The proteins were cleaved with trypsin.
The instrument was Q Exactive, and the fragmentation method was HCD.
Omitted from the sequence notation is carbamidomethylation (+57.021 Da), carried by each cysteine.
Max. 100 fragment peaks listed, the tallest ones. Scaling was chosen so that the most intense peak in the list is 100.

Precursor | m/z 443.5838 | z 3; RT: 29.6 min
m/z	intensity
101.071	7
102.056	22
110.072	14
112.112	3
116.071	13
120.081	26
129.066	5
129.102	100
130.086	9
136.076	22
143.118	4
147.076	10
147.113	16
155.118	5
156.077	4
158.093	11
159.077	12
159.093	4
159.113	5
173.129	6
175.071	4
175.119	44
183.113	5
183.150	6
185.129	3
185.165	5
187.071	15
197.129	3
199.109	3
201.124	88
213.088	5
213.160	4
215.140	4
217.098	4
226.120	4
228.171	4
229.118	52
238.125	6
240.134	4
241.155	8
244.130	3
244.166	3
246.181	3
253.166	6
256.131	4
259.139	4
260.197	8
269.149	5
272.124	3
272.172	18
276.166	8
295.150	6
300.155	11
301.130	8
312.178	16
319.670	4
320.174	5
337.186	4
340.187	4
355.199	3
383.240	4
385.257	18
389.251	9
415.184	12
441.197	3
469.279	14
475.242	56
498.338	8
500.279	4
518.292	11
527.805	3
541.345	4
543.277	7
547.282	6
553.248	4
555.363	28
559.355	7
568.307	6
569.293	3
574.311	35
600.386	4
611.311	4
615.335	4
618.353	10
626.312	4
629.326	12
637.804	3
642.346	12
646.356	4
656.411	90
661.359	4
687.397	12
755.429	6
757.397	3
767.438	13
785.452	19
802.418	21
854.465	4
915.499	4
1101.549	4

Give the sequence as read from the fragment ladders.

Precursor at m/z 443.5838 and 3+, hence neutral mass 1327.730 Da.

y series, C-terminal end first, starting from the mass of water plus a proton (19.018):
y1 175.119: +156.101 = R
y2 312.178: +137.059 = H
y3 475.242: +163.064 = Y
y4 574.311: +99.069 = V
y5 687.397: +113.086 = L/I
y6 802.418: +115.021 = D
y7 915.499: +113.081 = L/I
Between the last y ion and the whole peptide (MH+): 413.24 = residues left unassigned

b ladder (N-terminus first), start = proton (1.007):
b2 228.171: +227.164 = a gap that may be K + V (this step gives no order)
b(n) 642.346: +414.175 = residues left unassigned
b(n) 755.429: +113.083 = L/I

Across the two ladders, b 228.171 to the complement of y 915.499: 186.07 = a gap that may be W, or A + D, or E + G (this step gives no order)

From these steps alone: [227.164][186.07]LDLVYHR. L = Leu or Ile.

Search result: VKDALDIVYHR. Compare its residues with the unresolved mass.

The gap of 227.164 is VK, calculated 227.163.
The gap of 186.07 is DA, calculated 186.064.
Peptide mass: 1327.725 Da (calculated).

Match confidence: 99%
What each peak is: 175.119 is y1 | 312.178 is y2 | 475.242 is y3 | 238.125 is y3²⁺ | 574.311 is y4 | 687.397 is y5 | 802.418 is y6 | 915.499 is y7 | 615.335 is y10²⁺ | 228.171 is b2 | 642.346 is b6 | 755.429 is b7 | 158.093 is y1-NH3 | 295.150 is y2-NH3 | 199.109 is b4-NH3²⁺ | 500.279 is b9-H2O²⁺ | 300.155 is int(DAL) | 415.184 is int(DALD) | 110.072 is H immonium | 136.076 is Y immonium